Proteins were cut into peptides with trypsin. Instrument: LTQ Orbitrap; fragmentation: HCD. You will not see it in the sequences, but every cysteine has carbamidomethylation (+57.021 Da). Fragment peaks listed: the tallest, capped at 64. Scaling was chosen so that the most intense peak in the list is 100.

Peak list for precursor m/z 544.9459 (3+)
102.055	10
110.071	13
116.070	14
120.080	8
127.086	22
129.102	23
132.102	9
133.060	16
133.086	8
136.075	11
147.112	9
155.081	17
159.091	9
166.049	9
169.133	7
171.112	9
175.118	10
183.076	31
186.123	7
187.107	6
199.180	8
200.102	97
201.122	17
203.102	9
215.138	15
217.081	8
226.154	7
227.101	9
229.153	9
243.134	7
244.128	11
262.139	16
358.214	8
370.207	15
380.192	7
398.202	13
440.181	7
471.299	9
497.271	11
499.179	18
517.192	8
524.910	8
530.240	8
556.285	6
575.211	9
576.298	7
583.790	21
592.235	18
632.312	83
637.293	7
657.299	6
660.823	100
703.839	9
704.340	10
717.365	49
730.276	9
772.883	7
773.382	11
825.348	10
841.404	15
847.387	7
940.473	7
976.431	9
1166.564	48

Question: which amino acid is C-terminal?
K = lysine.

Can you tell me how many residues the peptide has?
It has 15 residues.

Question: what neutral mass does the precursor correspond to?
The value is 1631.816 Da, the product of (m/z − 1.00728) and 3.

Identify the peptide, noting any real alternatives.
AQIGPPEVHLEAEDK
P(correct): 99%
Not ruled out: n/a

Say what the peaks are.
y1: 147.11
y2: 262.14
y6: 704.34
y7: 841.40
y8: 940.47
y10: 1166.56
y10++: 583.79
y11++: 632.31
y12++: 660.82
y13++: 717.37
b2: 200.10
b4: 370.21
y1-H2O: 129.10
y2-H2O: 244.13
y14-NH3++: 772.88
b2-NH3: 183.08
internal-GP-CO: 127.09
internal-GP: 155.08
internal-IG: 171.11
internal-LE-CO: 215.14
internal-PE: 227.10
internal-LE: 243.13
internal-HLE: 380.19
Imm-E: 102.06
Imm-H: 110.07
y14-NH3++ isotope: 773.38